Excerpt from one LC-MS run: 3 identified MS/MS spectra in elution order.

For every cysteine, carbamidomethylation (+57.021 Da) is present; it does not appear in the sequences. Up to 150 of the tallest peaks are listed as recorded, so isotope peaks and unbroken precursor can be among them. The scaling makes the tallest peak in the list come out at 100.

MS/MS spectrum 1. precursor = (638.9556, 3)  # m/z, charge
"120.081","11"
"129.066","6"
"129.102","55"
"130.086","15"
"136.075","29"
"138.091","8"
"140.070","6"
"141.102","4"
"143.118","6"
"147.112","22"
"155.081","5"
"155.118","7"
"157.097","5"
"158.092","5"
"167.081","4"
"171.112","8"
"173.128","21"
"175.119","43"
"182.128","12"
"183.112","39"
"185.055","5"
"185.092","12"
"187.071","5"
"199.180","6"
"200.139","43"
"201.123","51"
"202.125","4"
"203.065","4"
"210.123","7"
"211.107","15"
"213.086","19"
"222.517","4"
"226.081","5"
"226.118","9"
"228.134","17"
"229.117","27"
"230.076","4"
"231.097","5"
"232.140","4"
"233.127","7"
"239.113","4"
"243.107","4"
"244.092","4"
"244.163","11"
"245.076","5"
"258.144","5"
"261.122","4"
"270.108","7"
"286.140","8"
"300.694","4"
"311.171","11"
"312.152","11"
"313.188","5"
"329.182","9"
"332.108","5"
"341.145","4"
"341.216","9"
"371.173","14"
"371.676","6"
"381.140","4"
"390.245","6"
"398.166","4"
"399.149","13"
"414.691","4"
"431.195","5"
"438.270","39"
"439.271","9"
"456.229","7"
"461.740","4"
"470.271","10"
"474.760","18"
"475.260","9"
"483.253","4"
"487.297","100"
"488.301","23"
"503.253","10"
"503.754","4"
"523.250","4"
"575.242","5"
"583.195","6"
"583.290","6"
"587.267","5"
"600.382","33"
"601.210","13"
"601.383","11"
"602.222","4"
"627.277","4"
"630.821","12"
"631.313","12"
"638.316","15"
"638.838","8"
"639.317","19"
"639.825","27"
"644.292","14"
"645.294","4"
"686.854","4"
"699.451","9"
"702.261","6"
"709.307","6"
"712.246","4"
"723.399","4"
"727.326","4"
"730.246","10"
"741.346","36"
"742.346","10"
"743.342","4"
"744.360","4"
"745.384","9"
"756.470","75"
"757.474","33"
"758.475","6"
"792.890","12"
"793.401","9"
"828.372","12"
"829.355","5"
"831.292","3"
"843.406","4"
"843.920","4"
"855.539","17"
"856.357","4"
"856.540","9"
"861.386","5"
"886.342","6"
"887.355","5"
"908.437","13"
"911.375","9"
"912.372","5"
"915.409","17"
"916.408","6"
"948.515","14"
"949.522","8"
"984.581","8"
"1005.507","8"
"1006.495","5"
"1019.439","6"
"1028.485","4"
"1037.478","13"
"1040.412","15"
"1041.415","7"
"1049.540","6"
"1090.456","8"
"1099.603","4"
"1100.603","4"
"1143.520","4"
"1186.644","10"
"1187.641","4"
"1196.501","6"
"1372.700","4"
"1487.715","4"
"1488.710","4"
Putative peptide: ETENQGLDISSPGMSGHR (0.90)
Fragment ions:
m/z 158.092: y1-NH3
m/z 175.119: y1
m/z 213.086: b2-H2O
m/z 231.097: b2
m/z 371.173: y7²⁺
m/z 371.676: y7²⁺ iso1
m/z 414.691: y8²⁺
m/z 456.229: y4
m/z 587.267: y5
m/z 644.292: y6
m/z 645.294: y6 iso1
m/z 741.346: y7
m/z 742.346: y7 iso1
m/z 828.372: y8
m/z 915.409: y9
m/z 916.408: y9 iso1
m/z 1028.485: y10
m/z 1143.520: y11
Probably co-isolated: QVTPDGESDEVGVIPSKR (3+, m/z 638.32): b2 228.134, b3 329.182, y3 390.245, y4 487.297, y5 600.382, y6 699.451, b7 727.326, y7 756.470, y8 855.539, y9 984.581, y10 1099.603, y11 1186.644, y13 1372.700

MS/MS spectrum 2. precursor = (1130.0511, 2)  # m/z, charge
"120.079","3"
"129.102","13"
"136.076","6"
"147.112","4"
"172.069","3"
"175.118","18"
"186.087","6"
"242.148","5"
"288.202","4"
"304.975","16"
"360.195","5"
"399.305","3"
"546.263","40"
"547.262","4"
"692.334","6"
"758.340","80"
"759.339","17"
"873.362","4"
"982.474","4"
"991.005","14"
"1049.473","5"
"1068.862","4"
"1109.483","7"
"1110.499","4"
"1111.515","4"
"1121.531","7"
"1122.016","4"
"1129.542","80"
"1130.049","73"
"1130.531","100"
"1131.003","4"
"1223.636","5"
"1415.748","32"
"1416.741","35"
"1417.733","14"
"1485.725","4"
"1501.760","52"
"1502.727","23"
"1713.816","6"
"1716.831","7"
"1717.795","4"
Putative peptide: YDLSGRPLNIKEDPDGENAR (0.90)
Fragment ions:
m/z 136.076: Y immonium
m/z 175.118: y1
m/z 186.087: int. NA
m/z 360.195: y3
m/z 546.263: y5
m/z 547.262: y5 iso1
m/z 692.334: b6
m/z 758.340: y7
m/z 759.339: y7 iso1
m/z 873.362: y8
m/z 991.005: y18²⁺
m/z 1121.531: p-NH3²⁺
m/z 1130.049: p²⁺
m/z 1501.760: b13

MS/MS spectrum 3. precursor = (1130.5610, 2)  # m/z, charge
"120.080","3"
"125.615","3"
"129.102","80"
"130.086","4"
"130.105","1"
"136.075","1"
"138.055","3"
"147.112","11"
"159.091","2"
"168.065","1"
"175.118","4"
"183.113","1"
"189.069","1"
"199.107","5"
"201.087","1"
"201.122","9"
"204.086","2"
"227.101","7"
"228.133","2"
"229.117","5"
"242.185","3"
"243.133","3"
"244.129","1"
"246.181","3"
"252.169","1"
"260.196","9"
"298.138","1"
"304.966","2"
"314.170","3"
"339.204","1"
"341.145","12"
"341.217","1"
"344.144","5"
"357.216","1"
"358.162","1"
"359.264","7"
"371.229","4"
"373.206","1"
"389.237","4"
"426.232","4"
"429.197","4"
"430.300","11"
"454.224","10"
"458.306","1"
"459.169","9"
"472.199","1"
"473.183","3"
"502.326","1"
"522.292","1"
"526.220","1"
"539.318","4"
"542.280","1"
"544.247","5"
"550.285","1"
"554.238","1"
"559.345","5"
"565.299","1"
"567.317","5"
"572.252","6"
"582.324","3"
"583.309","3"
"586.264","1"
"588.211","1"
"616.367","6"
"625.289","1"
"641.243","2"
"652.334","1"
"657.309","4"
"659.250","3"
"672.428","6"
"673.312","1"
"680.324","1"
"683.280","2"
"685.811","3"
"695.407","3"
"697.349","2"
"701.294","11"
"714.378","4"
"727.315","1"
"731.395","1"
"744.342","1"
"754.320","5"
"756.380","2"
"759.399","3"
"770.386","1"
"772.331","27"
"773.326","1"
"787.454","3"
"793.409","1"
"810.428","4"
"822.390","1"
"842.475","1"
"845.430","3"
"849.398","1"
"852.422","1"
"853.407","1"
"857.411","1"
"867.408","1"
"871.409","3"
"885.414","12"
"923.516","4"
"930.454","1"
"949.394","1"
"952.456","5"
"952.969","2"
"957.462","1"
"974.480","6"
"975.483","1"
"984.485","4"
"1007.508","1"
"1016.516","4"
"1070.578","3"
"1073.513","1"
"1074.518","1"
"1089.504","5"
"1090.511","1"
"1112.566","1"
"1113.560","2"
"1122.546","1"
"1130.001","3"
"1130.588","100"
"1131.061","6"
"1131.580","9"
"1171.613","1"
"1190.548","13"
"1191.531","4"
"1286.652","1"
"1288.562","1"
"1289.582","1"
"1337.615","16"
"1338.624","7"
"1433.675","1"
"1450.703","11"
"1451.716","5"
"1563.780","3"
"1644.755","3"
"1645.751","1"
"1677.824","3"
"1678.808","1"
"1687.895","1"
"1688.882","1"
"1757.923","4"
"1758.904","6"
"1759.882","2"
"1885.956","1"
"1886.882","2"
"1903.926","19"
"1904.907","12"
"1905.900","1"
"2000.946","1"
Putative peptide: DLKPENLLFTDENDNLEIK (0.99)
Fragment ions:
m/z 120.080: F immonium
m/z 129.102: y1-H2O
m/z 130.086: y1-NH3
m/z 130.105: y1-H2O iso1
m/z 147.112: y1
m/z 201.122: a2
m/z 229.117: b2
m/z 242.185: y2-H2O
m/z 260.196: y2
m/z 339.204: b3-H2O
m/z 341.145: int. PEN
m/z 341.217: int. NLL
m/z 357.216: b3
m/z 371.229: y3-H2O
m/z 389.237: y3
m/z 472.199: int. DNLE
m/z 502.326: y4
m/z 565.299: b5-H2O
m/z 583.309: b5
m/z 616.367: y5
m/z 680.324: b6-NH3
m/z 697.349: b6
m/z 714.378: y6-NH3
m/z 731.395: y6
m/z 756.380: b13-H2O²⁺
m/z 793.409: b7-NH3
m/z 810.428: b7
m/z 845.430: y7
m/z 871.409: b15-NH3²⁺
m/z 923.516: b8
m/z 952.456: y16²⁺
m/z 957.462: y8-NH3
m/z 974.480: y8
m/z 975.483: y8 iso1
m/z 1007.508: y17-H2O²⁺
m/z 1016.516: y17²⁺
m/z 1070.578: b9
m/z 1089.504: y9
m/z 1090.511: y9 iso1
m/z 1171.613: b10
m/z 1190.548: y10
m/z 1286.652: b11
m/z 1337.615: y11
m/z 1338.624: y11 iso1
m/z 1433.675: y12-NH3
m/z 1450.703: y12
m/z 1451.716: y12 iso1
m/z 1563.780: y13
m/z 1644.755: b14
m/z 1645.751: b14 iso1
m/z 1677.824: y14
m/z 1886.882: y16-NH3
m/z 1903.926: y16
m/z 2000.946: b17

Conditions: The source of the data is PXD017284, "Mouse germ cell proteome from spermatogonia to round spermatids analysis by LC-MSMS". Material from Mus musculus was analysed. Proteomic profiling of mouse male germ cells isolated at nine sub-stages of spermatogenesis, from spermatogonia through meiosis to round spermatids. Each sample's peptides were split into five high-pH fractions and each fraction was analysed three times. Experimental condition: material: male germ cells; fraction: fraction 1. Enzyme used for proteolysis: trypsin. The instrument in this experiment was Q Exactive HF; ions were fragmented by HCD.